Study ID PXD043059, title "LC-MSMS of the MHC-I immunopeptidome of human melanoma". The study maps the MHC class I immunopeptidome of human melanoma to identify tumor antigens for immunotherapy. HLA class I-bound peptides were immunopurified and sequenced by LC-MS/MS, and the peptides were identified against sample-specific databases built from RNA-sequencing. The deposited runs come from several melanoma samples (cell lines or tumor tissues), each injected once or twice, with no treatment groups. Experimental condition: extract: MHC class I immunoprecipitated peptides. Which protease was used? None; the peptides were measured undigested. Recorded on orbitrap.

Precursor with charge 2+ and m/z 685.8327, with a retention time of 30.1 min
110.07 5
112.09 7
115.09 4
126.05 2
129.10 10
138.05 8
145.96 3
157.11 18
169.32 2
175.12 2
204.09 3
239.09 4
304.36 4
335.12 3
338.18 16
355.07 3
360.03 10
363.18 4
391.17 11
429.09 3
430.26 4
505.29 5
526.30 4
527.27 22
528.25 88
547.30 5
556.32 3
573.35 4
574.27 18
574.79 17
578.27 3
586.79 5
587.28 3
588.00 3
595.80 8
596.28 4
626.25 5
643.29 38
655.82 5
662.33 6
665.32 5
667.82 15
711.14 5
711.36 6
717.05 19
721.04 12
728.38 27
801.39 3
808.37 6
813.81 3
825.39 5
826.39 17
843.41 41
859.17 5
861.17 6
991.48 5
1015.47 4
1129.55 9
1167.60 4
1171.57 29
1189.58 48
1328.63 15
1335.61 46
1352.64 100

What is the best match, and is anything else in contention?
RQAGDDFSRRY, confident

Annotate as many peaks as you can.
b5 (528.25), b10 (1189.58), y6 (843.41), b6 (643.29), b10-H2O (1171.57), y5 (728.38), y6-NH3 (826.39), y2 (338.18), Imm-R-NH3 (112.09), y5-NH3 (711.36), b10-NH3²⁺ (586.79), y6-H2O (825.39), b6-NH3 (626.25), y8 (1015.47)